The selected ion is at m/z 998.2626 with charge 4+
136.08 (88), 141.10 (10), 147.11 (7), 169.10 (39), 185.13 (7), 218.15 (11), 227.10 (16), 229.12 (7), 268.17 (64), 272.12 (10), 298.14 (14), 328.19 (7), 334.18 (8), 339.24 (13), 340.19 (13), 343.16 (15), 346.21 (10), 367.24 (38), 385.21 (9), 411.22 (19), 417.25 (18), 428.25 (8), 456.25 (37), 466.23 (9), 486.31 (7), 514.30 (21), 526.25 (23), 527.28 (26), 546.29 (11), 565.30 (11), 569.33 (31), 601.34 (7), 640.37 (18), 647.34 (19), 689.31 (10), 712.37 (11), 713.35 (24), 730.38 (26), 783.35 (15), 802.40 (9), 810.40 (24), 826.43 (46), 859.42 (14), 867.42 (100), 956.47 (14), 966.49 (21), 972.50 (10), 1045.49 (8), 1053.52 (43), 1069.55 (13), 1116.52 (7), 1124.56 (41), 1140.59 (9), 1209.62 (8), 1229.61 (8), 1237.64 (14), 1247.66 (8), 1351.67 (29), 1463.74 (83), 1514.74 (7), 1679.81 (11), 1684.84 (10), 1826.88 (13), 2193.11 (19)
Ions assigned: 147.11 (y1) | 218.15 (y2) | 346.21 (y3) | 417.25 (y4) | 546.29 (y5) | 647.34 (y6) | 810.40 (y7) | 867.42 (y8) | 966.49 (y9) | 1053.52 (y10) | 1124.56 (y11) | 1237.64 (y12) | 1463.74 (y14) | 1679.81 (y16) | 1826.88 (y17) | 2193.11 (y21) | 185.13 (b2) | 385.21 (b4) | 456.25 (b5) | 569.33 (b6) | 640.37 (b7) | 826.43 (b9) | 1351.67 (b14) | 1514.74 (b15) | 1684.84 (b17) | 428.25 (a5) | 141.10 (PA-CO internal) | 169.10 (PA internal) | 227.10 (EP internal) | 229.12 (ID internal) | 268.17 (GIP internal) | 272.12 (AAE internal) | 298.14 (EPA internal) | 334.18 (YLG internal) | 340.19 (PEL internal) | 343.16 (AAEA internal) | 367.24 (PAVV internal) | 411.22 (PAEI internal) | 514.30 (PAVVF internal) | 526.25 (PAEID internal) | 601.34 (PAVVFS internal) | 689.31 (PAEIDY internal) | 136.08 (imm Y)
Sequence: IAAEAIAGEPAEIDYLGIPAVVFSEPELASVGYTEAQAK, probability 99%
Mods: none | Molecular formula: C181H281N41O60 | Calculated mass: 3989.0197 Da | Mass error: +0.4 ppm | Share of listed intensity explained: 80% | Protein match: Dihydrolipoyl dehydrogenase (pdhD, P21880) | Position in protein: 332-370 | Precursor neutral mass: 3989.021 Da

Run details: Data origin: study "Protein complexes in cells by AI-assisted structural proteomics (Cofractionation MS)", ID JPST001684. Species of origin: Bacillus subtilis subsp. subtilis str. 168. Recorded for this sample: strain: 168. The enzyme used for digestion was trypsin. Data acquired on Q Exactive.